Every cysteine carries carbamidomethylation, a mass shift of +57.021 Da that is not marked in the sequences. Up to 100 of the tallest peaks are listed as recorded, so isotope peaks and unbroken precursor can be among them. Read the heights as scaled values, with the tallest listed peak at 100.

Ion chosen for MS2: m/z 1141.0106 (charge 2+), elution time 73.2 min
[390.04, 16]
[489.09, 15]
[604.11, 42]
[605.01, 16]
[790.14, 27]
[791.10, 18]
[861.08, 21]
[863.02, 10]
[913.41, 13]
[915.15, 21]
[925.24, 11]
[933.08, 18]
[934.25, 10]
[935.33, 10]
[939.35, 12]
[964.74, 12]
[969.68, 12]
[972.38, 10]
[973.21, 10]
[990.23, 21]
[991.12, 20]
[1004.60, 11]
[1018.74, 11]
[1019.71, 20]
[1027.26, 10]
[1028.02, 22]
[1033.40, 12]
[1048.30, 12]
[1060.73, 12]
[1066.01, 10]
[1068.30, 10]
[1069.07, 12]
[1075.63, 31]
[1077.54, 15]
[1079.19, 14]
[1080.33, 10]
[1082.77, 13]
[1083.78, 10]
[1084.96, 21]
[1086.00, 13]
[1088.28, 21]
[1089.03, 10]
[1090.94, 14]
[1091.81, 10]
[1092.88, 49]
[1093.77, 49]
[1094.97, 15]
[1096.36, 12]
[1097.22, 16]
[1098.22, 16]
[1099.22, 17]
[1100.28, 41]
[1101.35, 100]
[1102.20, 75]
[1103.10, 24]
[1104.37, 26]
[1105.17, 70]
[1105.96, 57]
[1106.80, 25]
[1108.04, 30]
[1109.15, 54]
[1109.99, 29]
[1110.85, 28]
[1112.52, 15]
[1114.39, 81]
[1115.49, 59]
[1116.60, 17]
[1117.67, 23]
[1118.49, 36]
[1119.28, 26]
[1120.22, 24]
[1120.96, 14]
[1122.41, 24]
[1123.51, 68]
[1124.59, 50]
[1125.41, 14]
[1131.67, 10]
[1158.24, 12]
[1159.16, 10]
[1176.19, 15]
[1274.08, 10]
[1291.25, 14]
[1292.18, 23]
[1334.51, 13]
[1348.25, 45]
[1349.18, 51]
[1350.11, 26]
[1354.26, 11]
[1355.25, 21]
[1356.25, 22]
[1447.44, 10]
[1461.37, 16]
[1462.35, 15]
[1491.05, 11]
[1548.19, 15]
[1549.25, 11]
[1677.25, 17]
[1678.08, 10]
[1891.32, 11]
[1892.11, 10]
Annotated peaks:
390.04,y3
489.09,b4 or y4
604.11,y5 or b5
790.14,y6
861.08,y7
915.15,b8-H2O
933.08,b8
934.25,b8 isotope
972.38,b9-H2O or y8-H2O
990.23,y8 or b9
1028.02,y17++
1088.28,y9-NH3
1105.17,y9
1131.67,p-H2O++
1158.24,b10-H2O
1159.16,b10-H2O isotope
1176.19,b10
1291.25,y10 or b11
1348.25,y11
1461.37,y12
1462.35,y12 isotope
Rank 1: LLM[Oxidation]DDESLGWDEAWDVTNR (prob. 99%)
Molecular formula: C98H145N25O36S
Monoisotopic mass: 2280.0005 Da
Precursor error: +2.7 ppm
Intensity explained: 20%
Measured neutral mass: 2280.007 Da

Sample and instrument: The proteins had been digested by trypsin. Fragmentation technique: CID. Fragment tolerance: 0.5 m/z.